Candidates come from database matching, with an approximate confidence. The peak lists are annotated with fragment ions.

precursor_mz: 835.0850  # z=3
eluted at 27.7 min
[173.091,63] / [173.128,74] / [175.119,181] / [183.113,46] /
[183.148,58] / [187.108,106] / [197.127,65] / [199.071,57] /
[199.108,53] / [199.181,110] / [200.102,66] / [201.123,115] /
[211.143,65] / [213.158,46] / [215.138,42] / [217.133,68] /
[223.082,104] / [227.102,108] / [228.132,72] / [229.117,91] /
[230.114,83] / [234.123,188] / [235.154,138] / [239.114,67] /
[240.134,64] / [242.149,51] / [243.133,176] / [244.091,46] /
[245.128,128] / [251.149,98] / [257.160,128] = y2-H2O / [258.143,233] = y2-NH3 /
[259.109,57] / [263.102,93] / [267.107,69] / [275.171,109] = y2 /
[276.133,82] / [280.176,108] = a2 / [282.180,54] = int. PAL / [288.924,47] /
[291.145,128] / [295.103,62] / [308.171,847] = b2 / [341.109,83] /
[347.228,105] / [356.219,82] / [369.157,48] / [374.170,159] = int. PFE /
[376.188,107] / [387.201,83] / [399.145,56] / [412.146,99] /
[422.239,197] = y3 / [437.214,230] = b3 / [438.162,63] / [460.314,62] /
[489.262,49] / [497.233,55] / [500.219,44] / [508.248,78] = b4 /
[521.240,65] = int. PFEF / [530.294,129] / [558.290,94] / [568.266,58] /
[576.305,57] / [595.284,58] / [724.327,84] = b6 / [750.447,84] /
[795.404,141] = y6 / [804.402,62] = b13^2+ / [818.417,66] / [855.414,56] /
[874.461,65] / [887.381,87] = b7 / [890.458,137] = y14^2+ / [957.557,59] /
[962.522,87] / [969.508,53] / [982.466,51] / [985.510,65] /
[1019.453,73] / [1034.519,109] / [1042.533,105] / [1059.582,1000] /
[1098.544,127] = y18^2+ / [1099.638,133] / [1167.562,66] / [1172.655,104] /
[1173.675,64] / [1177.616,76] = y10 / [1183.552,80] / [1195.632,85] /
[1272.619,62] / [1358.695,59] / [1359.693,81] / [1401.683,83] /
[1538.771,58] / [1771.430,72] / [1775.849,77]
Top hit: LH[Carbamidomethyl]EATDYPWRPALTPFEFQK - weak; alternatively [Carbamidomethyl]-LHEATDYPWRPALTPFEFQK - very weak
The peaks do not settle the modification site.

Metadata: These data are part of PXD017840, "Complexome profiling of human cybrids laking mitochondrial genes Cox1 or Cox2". The material is from Homo sapiens. Sample conditions: run type: fraction series; strain: 143B osteosarcoma-derived cybrid; genotype: lacking mitochondrial MT-CO2 (Cox2); extract: blue-native gel slice, in-gel tryptic digest; fraction: 37. Proteins were proteolysed with trypsin. MS instrument: Q Exactive | fragmentation: HCD.